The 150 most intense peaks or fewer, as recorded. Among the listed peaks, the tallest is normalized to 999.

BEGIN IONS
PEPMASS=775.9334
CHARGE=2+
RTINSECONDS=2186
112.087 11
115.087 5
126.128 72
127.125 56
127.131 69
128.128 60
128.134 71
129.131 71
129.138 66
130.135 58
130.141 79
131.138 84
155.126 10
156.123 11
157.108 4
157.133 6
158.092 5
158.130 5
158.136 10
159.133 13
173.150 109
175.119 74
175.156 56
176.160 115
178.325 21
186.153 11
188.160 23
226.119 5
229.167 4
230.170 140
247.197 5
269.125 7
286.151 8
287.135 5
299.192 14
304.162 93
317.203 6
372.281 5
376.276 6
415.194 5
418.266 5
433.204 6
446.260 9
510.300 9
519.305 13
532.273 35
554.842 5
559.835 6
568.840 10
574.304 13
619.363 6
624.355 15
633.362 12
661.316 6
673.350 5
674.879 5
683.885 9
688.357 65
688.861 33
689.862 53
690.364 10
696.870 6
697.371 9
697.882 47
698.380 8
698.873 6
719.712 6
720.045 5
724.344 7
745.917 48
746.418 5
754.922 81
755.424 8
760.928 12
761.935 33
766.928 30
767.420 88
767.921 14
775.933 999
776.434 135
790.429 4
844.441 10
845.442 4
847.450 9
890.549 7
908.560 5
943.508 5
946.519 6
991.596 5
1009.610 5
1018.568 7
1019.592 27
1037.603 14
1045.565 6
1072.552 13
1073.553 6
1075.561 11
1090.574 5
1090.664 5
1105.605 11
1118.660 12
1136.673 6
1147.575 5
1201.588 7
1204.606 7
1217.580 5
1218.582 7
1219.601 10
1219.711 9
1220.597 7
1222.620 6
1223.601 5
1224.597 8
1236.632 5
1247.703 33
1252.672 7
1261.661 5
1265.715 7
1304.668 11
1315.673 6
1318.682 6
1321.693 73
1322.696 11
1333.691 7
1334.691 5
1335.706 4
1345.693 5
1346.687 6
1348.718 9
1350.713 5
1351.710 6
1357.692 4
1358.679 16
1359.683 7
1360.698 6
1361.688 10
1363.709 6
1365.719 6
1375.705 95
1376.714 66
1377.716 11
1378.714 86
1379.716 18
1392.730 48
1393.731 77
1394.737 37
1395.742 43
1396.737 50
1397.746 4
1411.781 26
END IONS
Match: (tmt)-S(-h2o)FSK(tmt)EVEER
Est. probability: 0.85
Also possible: none in contention
Mods: a TMT 6/10/11-plex tag on the N-terminus, dehydration on S1 and a TMT 6/10/11-plex tag on K4 | Explained intensity: 57% | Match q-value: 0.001 | Protein: Eukaryotic translation initiation factor 4 gamma 1 (Eif4g1, Q6NZJ6) | Measured neutral mass: 1549.852 Da | Order not shown by the fragments: none
Fragment ions: 112.087 is Imm-R-17, 126.128 is reporter, 127.125 is reporter, 127.131 is reporter, 128.128 is reporter, 128.134 is reporter, 129.131 is reporter, 129.138 is reporter, 130.135 is reporter, 130.141 is reporter, 131.138 is reporter, 157.108 is y1-18, 158.092 is y1-17, 175.119 is y1, 230.170 is cleaved tag, 286.151 is y2-18, 287.135 is y2-17, 299.192 is b1, 304.162 is y2, 415.194 is y3-18, 418.266 is a2, 433.204 is y3, 446.260 is b2, 510.300 is b5(2+), 532.273 is y4, 559.835 is b6(2+), 624.355 is b7(2+), 661.316 is y5, 766.928 is prec-18(2+), 767.420 is prec-17(2+), 767.921 is prec-17(2+)+i, 775.933 is prec(2+), 776.434 is prec(2+)+i, 890.549 is b4, 991.596 is a5, 1018.568 is y6, 1019.592 is b5, 1090.664 is a6, 1105.605 is y7, 1118.660 is b6, 1219.711 is a7, 1247.703 is b7, 1252.672 is y8

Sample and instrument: Sample origin: Mus musculus. The sample: strain: C57BL/6J; material: quadriceps muscle; extract: TiO2 phosphopeptide enrichment (acetyl-lysine flow-through); sex: male; mixed groups: young, aged, aged + Corylin, pooled reference. Enzyme used for proteolysis: trypsin. Measurements were performed with Orbitrap Fusion Lumos as the instrument.